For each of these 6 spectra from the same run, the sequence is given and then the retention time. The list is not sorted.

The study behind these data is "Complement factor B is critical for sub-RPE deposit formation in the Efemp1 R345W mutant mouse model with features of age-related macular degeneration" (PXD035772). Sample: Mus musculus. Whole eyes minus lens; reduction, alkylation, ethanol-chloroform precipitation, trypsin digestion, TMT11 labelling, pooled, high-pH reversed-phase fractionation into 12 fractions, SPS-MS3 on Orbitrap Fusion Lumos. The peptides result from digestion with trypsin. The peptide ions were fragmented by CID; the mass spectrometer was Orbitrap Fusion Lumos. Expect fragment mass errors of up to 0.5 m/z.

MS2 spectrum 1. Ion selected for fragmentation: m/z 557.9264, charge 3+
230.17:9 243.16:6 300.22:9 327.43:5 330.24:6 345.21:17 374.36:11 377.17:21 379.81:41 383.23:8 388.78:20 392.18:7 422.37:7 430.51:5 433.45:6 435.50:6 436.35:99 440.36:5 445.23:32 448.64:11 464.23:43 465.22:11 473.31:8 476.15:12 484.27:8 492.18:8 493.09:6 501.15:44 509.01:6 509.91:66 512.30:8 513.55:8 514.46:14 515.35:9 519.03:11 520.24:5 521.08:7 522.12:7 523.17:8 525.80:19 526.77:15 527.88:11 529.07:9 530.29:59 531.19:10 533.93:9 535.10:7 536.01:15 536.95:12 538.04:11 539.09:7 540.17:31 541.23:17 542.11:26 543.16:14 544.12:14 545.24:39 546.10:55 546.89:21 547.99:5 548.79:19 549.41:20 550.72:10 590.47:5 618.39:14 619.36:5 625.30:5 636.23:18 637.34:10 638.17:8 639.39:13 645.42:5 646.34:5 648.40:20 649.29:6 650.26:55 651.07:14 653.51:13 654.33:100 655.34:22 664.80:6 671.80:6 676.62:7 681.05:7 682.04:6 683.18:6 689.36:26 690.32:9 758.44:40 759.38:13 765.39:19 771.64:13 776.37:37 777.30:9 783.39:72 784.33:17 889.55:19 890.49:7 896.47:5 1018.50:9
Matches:
- [TMT6plex]-DGSEASLEW[Trp->Kynurenin]SSDR: 0.90
Matched peaks: 345.21 b1 | 377.17 y3 | 379.81 b6-H2O^2+ | 388.78 b6^2+ | 392.18 y6^2+ | 436.35 b7-H2O^2+ | 445.23 b7^2+ | 448.64 y7^2+ | 464.23 y4 | 465.22 y4 13C | 492.18 y8^2+ | 509.91 b8^2+ | 618.39 b4 | 619.36 b4 13C | 648.40 b10^2+ | 654.33 y5 | 655.34 y5 13C | 689.36 b5 | 690.32 b5 13C | 776.37 b6 | 777.30 b6 13C | 783.39 y6 | 784.33 y6 13C | 889.55 b7 | 890.49 b7 13C | 896.47 y7 | 1018.50 b8
RT (min): 72.1

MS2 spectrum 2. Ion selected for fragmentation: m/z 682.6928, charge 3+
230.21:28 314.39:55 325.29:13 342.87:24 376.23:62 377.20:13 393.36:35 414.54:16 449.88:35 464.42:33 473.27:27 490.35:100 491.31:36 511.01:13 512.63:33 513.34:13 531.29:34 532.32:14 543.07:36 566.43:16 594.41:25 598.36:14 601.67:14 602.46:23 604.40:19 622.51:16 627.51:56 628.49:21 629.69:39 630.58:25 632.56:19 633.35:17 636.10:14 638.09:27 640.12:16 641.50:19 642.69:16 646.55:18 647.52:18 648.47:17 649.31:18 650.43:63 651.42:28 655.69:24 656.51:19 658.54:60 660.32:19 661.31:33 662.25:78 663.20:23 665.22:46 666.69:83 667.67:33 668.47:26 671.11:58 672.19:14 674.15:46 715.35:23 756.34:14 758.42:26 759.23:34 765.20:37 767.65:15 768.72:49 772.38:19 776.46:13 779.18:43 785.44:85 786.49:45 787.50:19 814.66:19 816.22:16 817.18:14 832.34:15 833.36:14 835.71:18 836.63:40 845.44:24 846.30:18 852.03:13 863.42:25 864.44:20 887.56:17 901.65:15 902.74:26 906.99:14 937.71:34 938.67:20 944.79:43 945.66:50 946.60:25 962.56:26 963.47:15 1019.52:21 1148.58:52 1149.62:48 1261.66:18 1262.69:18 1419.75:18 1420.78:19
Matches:
- [TMT6plex]-WDTGSSVGEITGHNK[TMT6plex]: 0.99
Matched peaks: 314.39 y3^2+ | 342.87 y4^2+ | 376.23 y1 | 377.20 y1 13C | 393.36 y5^2+ | 449.88 y6^2+ | 490.35 y2 | 491.31 y2 13C | 513.34 b2-H2O | 531.29 b2 | 532.32 b2 13C | 543.07 y8^2+ | 604.40 a3 | 622.51 b10-H2O^2+ | 627.51 y3 | 628.49 y3 13C | 636.10 y10^2+ | 758.42 y13^2+ or b5-H2O | 776.46 b5 | 779.18 b13^2+ | 785.44 y5 | 786.49 y5 13C | 816.22 y14^2+ | 845.44 b6-H2O | 863.42 b6 | 962.56 b7 | 963.47 b7 13C | 1019.52 b8 | 1148.58 b9 | 1149.62 b9 13C | 1261.66 b10 | 1262.69 b10 13C | 1419.75 b12 | 1420.78 b12 13C
RT (min): 110.3

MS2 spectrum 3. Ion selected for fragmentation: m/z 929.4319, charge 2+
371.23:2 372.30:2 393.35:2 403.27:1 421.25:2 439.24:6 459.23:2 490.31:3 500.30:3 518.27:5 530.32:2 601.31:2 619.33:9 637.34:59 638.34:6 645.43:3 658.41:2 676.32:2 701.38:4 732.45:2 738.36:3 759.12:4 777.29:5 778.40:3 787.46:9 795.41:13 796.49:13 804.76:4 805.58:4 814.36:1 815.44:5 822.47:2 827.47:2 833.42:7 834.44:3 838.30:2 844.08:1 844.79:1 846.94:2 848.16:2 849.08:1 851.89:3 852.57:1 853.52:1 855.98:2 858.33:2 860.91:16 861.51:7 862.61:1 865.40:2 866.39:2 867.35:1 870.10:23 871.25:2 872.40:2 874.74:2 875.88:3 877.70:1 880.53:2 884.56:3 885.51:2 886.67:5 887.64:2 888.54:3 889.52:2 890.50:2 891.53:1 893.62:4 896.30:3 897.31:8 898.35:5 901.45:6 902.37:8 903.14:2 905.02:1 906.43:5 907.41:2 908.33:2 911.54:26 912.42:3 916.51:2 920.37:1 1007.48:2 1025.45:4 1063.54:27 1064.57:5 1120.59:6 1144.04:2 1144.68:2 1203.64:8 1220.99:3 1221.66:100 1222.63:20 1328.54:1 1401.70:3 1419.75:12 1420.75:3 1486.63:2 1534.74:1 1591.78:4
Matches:
- [TMT6plex]-AASADSTTEGTPTDGFT: 0.99
Matched peaks: 421.25 y4-H2O | 439.24 y4 | 459.23 b3 | 619.33 y6-H2O | 637.34 y6 | 638.34 y6 13C | 645.43 b5 | 738.36 y7 | 795.41 y8 | 805.58 a7 | 815.44 b7-H2O | 833.42 b7 | 834.44 b7 13C | 906.43 y9-H2O | 907.41 y9-H2O 13C | 1025.45 y10 | 1063.54 b9 | 1064.57 b9 13C | 1120.59 b10 | 1203.64 b11-H2O | 1221.66 b11 | 1222.63 b11 13C | 1401.70 b13-H2O | 1419.75 b13 | 1420.75 b13 13C | 1486.63 y15 | 1591.78 b15
RT (min): 86.3

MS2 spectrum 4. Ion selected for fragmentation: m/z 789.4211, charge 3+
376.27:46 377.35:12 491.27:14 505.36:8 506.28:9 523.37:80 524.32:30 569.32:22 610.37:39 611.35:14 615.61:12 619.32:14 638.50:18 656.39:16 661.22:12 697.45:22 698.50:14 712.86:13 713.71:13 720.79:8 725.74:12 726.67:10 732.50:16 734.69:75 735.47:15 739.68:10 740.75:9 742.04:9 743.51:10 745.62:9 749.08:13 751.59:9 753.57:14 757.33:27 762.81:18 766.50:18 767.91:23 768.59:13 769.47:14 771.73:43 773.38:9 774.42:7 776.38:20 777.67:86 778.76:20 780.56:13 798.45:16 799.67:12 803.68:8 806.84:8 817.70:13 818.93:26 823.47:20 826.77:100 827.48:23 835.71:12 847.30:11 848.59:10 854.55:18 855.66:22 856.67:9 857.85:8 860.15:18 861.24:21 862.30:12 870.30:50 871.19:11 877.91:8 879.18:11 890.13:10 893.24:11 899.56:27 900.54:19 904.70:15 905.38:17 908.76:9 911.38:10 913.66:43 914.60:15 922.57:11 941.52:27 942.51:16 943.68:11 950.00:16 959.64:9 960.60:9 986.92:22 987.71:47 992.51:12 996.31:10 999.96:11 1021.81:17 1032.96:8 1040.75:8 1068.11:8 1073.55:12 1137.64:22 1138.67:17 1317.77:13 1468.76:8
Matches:
- [TMT6plex]-PLESPTSPVSNETTSSFK[TMT6plex]: 0.99
Matched peaks: 376.27 y1 | 377.35 y1 13C | 505.36 y2-H2O | 506.28 y2-NH3 | 523.37 y2 | 524.32 y2 13C | 569.32 b3 or b9^2+ | 610.37 y3 | 611.35 y3 13C | 615.61 y9^2+ | 656.39 b4 | 697.45 y4 | 734.69 b12^2+ | 798.45 y5 | 826.77 b14-H2O^2+ | 835.71 b14^2+ | 854.55 b6 | 879.18 b15^2+ | 899.56 y6 or y15^2+ | 913.66 b16-H2O^2+ | 922.57 b16^2+ | 941.52 b7 | 942.51 b7 13C | 1137.64 b9 | 1138.67 b9 13C
RT (min): 137.4

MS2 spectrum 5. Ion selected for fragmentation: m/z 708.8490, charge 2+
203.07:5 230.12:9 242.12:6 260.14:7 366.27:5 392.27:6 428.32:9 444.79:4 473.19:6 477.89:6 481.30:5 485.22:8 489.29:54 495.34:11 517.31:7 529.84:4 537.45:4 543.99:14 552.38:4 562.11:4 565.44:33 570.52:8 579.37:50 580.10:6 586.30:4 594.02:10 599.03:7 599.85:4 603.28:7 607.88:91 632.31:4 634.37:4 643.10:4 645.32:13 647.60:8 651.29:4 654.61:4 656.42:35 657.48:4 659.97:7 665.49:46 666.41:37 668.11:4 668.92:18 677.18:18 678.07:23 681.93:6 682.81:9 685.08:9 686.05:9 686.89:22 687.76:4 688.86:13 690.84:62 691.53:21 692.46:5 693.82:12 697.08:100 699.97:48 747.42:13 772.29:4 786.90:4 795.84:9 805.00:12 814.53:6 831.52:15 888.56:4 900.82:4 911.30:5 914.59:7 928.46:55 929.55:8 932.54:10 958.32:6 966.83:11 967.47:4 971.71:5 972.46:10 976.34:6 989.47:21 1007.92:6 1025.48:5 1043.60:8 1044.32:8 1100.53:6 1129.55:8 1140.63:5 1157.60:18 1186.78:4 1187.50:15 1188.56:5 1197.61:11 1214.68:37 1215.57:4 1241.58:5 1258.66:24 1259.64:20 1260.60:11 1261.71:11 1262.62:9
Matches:
- [TMT6plex]-SGDRGETGPAGPS: 0.99
Matched peaks: 203.07 y2 | 242.12 y3-H2O | 260.14 y3 | 428.32 y5 | 485.22 y6 | 489.29 b3 | 495.34 b8^2+ | 543.99 b9^2+ | 579.37 b10^2+ | 586.30 y7 | 607.88 b11^2+ | 645.32 b4 | 656.42 b12^2+ | 699.97 prec-H2O^2+ | 772.29 y9 | 831.52 b6 | 928.46 y10 | 929.55 y10 13C | 932.54 b7 | 972.46 b8-NH3 | 989.47 b8 | 1025.48 y11-H2O | 1043.60 y11 | 1100.53 y12 | 1140.63 b10-NH3 | 1157.60 b10 | 1197.61 b11-NH3 | 1214.68 b11 | 1215.57 b11 13C
RT (min): 13.7

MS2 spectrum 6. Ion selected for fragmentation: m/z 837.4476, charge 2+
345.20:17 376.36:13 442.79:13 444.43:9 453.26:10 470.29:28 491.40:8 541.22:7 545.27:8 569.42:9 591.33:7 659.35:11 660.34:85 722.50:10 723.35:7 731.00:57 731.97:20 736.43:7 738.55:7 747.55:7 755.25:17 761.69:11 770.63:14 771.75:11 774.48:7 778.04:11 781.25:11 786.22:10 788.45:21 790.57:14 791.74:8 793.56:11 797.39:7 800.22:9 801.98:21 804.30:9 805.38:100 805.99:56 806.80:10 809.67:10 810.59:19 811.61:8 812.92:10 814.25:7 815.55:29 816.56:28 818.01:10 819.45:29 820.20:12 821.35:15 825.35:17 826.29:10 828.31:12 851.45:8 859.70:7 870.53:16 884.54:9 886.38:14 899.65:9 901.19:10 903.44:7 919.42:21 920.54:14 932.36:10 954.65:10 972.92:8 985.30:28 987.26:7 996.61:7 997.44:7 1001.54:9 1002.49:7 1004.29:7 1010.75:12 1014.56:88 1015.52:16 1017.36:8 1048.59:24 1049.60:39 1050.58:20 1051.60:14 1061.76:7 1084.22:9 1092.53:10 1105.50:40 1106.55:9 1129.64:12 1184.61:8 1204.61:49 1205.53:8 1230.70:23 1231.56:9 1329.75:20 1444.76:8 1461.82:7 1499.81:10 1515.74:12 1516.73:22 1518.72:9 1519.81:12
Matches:
- [TMT6plex]-DVTDQMWVPVVR: 0.99
Matched peaks: 345.20 b1 | 453.26 y4-NH3 | 470.29 y4 | 545.27 b3 | 569.42 y5 | 660.34 b4 | 738.55 y6-NH3 | 788.45 b5 | 828.31 prec-H2O^2+ | 886.38 y7 | 919.42 b6 | 920.54 b6 13C | 996.61 y8-H2O | 997.44 y8-NH3 | 1014.56 y8 | 1015.52 y8 13C | 1105.50 b7 | 1106.55 b7 13C | 1129.64 y9 | 1204.61 b8 | 1205.53 b8 13C | 1230.70 y10 | 1231.56 y10 13C | 1329.75 y11 | 1499.81 b11
RT (min): 173.5